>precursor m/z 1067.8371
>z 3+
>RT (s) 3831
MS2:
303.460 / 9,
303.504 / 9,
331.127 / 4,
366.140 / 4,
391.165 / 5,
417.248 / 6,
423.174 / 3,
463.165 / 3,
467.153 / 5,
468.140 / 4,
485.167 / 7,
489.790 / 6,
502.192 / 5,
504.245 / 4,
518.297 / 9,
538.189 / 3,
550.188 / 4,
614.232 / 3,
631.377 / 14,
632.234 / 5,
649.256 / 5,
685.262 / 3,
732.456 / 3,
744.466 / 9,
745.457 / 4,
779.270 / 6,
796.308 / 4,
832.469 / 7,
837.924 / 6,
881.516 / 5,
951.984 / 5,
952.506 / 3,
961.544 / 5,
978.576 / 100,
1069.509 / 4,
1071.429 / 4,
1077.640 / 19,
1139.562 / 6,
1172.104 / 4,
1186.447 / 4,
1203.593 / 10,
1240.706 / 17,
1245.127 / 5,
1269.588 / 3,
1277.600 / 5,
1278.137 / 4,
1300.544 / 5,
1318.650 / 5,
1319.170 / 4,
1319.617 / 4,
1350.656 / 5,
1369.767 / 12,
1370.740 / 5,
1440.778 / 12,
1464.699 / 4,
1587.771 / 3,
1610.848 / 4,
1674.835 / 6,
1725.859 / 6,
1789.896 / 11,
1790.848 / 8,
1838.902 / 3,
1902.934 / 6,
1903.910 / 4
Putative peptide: GNSNEFM(+15.99)GAFDIIDSM(+15.99)AEYVPHLLTGNVK
ID confidence: high
Lower-ranked matches: none close
Modified residues: oxidation on M7 and oxidation on M16
Formula: C140H213N35O47S2
Monoisotopic mass: 3200.4795 Da
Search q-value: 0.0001
Precursor neutral mass: 3200.489 Da
Peaks accounted for: 417.248 = y4; 518.297 = y5 +T; 631.377 = y6 +L; 744.466 = y7 +L; 881.516 = y8 +H; 978.576 = y9 +P; 489.790 = y9²⁺; 1077.640 = y10 +V; 1240.706 = y11 +Y; 1369.767 = y12 +E; 1440.778 = y13 +A; 1674.835 = y15 +SM(+15.99); 837.924 = y15²⁺; 1789.896 = y16 +D; 1902.934 = y17 +I; 951.984 = y17²⁺; 1139.562 = y20²⁺ +FDI; 1203.593 = y22²⁺ +GA; 1350.656 = y24²⁺ +FM(+15.99); 502.192 = b5; 649.256 = b6 +F; 796.308 = b7 +M(+15.99); 1071.429 = b10 +GAF; 1186.447 = b11 +D; 961.544 = y9-NH3; 1610.848 = y15-CH4SO; 1318.650 = y24-CH4SO²⁺; 485.167 = b5-NH3; 632.234 = b6-NH3; 779.270 = b7-NH3; 331.127 = internal SNE

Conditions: Organism of origin: Drosophila melanogaster. Sample details: material: cultured cells; medium: Schneider's Drosophila medium; time: 48 h. The protein sample was treated with trypsin for digestion. Instrument: Q Exactive HF; fragmentation: HCD.